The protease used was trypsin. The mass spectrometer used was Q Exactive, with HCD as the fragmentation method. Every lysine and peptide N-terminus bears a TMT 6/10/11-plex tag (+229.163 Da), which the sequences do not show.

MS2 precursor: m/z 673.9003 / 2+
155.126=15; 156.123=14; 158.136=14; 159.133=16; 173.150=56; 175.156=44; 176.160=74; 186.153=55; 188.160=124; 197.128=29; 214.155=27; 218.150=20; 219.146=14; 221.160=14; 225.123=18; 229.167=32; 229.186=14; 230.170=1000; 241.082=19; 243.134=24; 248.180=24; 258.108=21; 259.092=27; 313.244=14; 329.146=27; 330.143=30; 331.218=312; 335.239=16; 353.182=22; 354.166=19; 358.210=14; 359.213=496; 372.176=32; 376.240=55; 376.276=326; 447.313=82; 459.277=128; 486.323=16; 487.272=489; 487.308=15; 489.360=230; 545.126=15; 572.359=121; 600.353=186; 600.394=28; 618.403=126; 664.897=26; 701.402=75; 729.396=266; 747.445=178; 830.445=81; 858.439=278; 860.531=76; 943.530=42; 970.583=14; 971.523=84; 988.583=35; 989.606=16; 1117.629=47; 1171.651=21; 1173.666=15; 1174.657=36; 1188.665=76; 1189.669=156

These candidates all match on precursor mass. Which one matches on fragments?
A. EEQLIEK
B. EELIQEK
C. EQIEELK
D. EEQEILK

C (EQIEELK). Matching the b and y ions to the spectrum gives 6 for A, 4 for B, 12 for C and 6 for D.

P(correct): 99%
Peak labels: 376.28 -> y1; 489.36 -> y2; 618.40 -> y3; 747.45 -> y4; 860.53 -> y5; 988.58 -> y6; 359.21 -> b1; 487.27 -> b2; 600.35 -> b3; 729.40 -> b4; 858.44 -> b5; 971.52 -> b6; 600.39 -> y3-H2O; 970.58 -> y6-H2O; 331.22 -> a1; 459.28 -> a2; 572.36 -> a3; 701.40 -> a4; 830.45 -> a5; 943.53 -> a6; 664.90 -> prec-H2O^2+; 225.12 -> IE-H2O internal; 241.08 -> EE-H2O internal; 243.13 -> IE internal; 259.09 -> EE internal; 354.17 -> IEE-H2O internal; 372.18 -> IEE internal; 230.17 -> tag ion